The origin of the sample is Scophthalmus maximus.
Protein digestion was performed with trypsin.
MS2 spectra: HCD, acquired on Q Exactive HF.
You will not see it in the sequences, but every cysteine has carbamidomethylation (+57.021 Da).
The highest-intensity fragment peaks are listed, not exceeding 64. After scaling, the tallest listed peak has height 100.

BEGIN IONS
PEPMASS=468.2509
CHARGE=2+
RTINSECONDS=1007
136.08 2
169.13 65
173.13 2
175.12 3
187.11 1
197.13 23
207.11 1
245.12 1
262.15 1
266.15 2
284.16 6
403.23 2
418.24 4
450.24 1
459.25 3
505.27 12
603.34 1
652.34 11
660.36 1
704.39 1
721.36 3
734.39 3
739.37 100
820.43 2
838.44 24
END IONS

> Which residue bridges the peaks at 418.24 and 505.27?
The residue mass of serine (S) is 87.03, which matches the gap of 87.03.

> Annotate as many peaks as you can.
169.13  a2
175.12  y1
187.11  int(VS)
197.13  b2
245.12  y2-NH3
262.15  y2
266.15  b3-H2O
284.16  b3
418.24  y4
459.25  precursor-H2O++
505.27  y5
652.34  y6
721.36  y7-H2O
739.37  y7
820.43  y8-H2O
838.44  y8

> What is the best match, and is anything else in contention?
PVSFSGVSR
Probability correct: 0.99